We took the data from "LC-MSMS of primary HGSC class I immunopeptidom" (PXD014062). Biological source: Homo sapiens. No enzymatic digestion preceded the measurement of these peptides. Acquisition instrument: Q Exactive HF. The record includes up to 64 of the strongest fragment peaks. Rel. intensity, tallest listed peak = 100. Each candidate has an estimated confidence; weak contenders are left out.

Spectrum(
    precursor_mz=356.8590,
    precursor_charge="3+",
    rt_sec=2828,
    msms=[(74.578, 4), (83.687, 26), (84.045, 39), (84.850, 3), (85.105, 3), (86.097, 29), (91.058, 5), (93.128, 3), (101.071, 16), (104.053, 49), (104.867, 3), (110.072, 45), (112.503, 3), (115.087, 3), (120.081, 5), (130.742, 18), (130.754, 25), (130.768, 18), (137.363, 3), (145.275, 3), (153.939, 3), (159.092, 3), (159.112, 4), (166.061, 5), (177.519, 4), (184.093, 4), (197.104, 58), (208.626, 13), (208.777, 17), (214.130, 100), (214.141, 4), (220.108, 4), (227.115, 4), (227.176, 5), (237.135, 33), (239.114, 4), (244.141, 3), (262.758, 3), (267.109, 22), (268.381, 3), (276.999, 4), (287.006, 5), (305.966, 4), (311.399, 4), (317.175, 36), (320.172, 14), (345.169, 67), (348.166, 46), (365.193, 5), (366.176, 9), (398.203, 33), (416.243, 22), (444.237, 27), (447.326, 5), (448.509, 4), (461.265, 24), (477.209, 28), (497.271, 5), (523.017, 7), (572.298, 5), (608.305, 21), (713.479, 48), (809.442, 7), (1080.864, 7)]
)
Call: GRMVQVHEL (confidence 99%)
Mods: none; Formula: C45H77N15O13S; Calculated mass: 1067.5546 Da; Precursor mass error: +0.5 ppm; Matched intensity: 65%; Stretches of unproven order: G1-R2, H7-L9
Explained peaks:
y(3)+ 398.203
y(4)+ 497.271
b(2)+ 214.130
b(3)+ 345.169
b(4)+ 444.237
b(5)+ 572.298
y(5)-NH3+ 608.305
b(2)-NH3+ 197.104
a(3)+ 317.175
a(4)+ 416.243
internal VH 237.135
internal HE-CO 239.114
internal HE 267.109
internal VHE-H2O 348.166
internal QVH 365.193
internal VHE 366.176
immonium E-H2O 84.045
immonium L/I 86.097
immonium Q 101.071
immonium M 104.053
immonium H 110.072